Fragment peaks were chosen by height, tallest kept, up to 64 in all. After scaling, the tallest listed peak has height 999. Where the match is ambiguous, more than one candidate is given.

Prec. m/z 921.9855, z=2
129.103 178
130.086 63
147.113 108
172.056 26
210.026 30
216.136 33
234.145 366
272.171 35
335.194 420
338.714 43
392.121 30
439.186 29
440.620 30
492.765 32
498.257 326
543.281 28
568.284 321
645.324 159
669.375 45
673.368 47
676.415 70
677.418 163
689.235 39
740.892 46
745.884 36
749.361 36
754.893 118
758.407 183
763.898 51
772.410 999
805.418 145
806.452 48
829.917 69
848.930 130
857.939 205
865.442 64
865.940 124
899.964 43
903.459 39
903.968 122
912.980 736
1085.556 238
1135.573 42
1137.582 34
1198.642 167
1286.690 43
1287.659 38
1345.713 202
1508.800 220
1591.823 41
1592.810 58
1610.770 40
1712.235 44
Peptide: IADGTVKREDIFYTSK (confidence 0.99)
Chemical formula: C82H131N21O27 | Precursor error: +2.2 ppm | From protein: Estradiol 17 beta-dehydrogenase 5 (Akr1c6, P70694) | Location: 69-84 | Organism: Mus musculus | Observed mass: 1841.956 Da
Ion assignments:
772.410: y13++
912.980: precursor-H2O++
335.194: y3
234.145: y2
498.257: y4
1085.556: b10
1508.800: b13
1345.713: b12
758.407: y6
129.103: y1-H2O
1198.642: b11
645.324: y5
805.418: b14++
848.930: b15++
865.940: y15++ isotope
754.893: b13++
147.113: y1
829.917: y14++
865.442: y15++
130.086: y1-NH3
1592.810: b14-NH3
763.898: y13-NH3++
673.368: b12++
1286.690: y10
1591.823: b14-H2O
745.884: b13-H2O++
216.136: y2-H2O
543.281: b10++

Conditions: The sample is from Mus musculus. Recorded for this sample: material: primary hepatocytes; genotype: liver-specific Cluh knockout. Cleaved with trypsin. Instrument and fragmentation method: Q Exactive, HCD.